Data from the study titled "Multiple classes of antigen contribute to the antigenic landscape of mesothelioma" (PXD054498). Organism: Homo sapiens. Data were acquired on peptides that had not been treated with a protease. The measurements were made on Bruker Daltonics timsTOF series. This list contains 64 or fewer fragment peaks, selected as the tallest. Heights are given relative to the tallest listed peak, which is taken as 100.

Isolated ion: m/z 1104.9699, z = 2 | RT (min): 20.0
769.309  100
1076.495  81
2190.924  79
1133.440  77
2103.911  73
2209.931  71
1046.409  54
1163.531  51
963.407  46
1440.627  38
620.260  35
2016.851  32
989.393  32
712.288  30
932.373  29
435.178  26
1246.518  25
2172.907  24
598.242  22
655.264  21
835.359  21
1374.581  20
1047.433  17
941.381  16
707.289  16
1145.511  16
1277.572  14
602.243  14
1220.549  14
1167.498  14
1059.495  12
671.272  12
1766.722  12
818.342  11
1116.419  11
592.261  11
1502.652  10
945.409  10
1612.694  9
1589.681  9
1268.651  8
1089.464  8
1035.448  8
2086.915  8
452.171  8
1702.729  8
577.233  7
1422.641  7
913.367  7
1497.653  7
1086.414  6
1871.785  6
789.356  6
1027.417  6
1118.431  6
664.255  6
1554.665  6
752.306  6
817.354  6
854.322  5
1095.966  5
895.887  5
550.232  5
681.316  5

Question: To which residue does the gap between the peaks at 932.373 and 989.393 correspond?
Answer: The distance between the peaks is 57.020, which fits the residue mass of glycine (G), 57.021.

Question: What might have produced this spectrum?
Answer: SSYGGPASQQLSGGYGGGYGGQSS [99%]

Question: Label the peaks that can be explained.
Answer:
769.309  y_9
1076.495  b_11
1133.440  y_13
2103.911  b_23
1046.409  y_12
1163.531  b_12
963.407  b_10
1440.627  b_15
620.260  b_7
2016.851  b_22
989.393  y_11
712.288  y_8
932.373  y_10
435.178  y_5
1246.518  y_14
598.242  y_6
655.264  y_7
835.359  b_9
1374.581  y_15
707.289  b_8
1145.511  b_12-H2O
1277.572  b_14
602.243  b_7-H2O
1220.549  b_13
1059.495  b_11-NH3
818.342  b_9-NH3
1116.419  y_13-NH3
592.261  a_7
1502.652  y_16
945.409  b_10-H2O
1589.681  y_17
452.171  b_5
1422.641  b_15-H2O
1497.653  b_16
1871.785  y_21
1554.665  b_17
817.354  b_9-H2O
1095.966  p-H2O++

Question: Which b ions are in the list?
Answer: b5, b7, b8, b9, b10, b11, b12, b13, b14, b15, b16, b17, b22 and b23.